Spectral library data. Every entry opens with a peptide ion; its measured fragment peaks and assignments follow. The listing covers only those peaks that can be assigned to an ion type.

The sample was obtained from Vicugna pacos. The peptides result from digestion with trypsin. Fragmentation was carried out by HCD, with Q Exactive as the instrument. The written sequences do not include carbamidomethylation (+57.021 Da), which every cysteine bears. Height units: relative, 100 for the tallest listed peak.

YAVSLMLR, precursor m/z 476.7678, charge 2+
72.081 43 imm(V)
86.097 79 imm(L/I)
104.053 1 imm(M)
112.087 4 imm(R-NH3)
136.075 100 imm(Y)
158.092 7 y1-NH3
159.113 2 internal VS-CO
169.096 1 internal VS-H2O
173.128 7 internal SL-CO
175.118 29 y1
183.113 3 internal SL-H2O
187.108 3 internal VS
201.123 8 internal SL
207.112 38 a2
217.136 3 internal LM-CO
235.107 17 b2
245.130 3 internal LM
271.176 5 y2-NH3
282.180 2 internal VSL-H2O
288.202 3 y2
300.189 1 internal VSL
419.243 3 y3
532.327 4 y4
619.359 17 y5
718.427 10 y6
789.462 3 y7
Chance of being right: 99%